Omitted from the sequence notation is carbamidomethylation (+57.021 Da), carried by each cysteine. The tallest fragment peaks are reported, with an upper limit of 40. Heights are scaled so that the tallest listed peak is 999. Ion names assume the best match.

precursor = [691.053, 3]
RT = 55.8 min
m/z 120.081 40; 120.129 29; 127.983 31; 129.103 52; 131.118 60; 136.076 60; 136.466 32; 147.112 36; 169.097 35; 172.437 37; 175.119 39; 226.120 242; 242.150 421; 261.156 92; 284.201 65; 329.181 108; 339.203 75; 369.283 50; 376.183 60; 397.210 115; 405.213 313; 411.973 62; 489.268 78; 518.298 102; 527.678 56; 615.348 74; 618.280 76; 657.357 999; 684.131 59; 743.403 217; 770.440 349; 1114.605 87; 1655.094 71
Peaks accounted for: {"147.112": "y1", "261.156": "y2", "376.183": "y3", "489.268": "y4", "657.357": "y6", "329.181": "y6²⁺", "770.440": "y7", "1114.605": "y11", "242.150": "b2", "405.213": "b3", "518.298": "b4", "615.348": "b5", "743.403": "b6", "129.103": "y1-H2O", "169.097": "internal PA", "226.120": "internal PQ", "339.203": "internal LPQ", "397.210": "internal PALD", "136.076": "immonium Y"}
Candidate sequences:
  LQYLPQLTGSSILPALDNK (confident, 99%)
PTMs: none
Theoretical neutral mass: 2070.1361 Da
Intensity explained: 83%
Cleavages seen: 12 of 18
Source protein: Cyclin-dependent kinase-like 1 (CDKL1, Q00532)
Taxon: Homo sapiens
Stretches of unproven order: L1-Q2, L7-T8, G9-I12, P14-A15

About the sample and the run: The sample was prepared from Homo sapiens. The protein sample was treated with trypsin for digestion. Method used for fragmentation: HCD.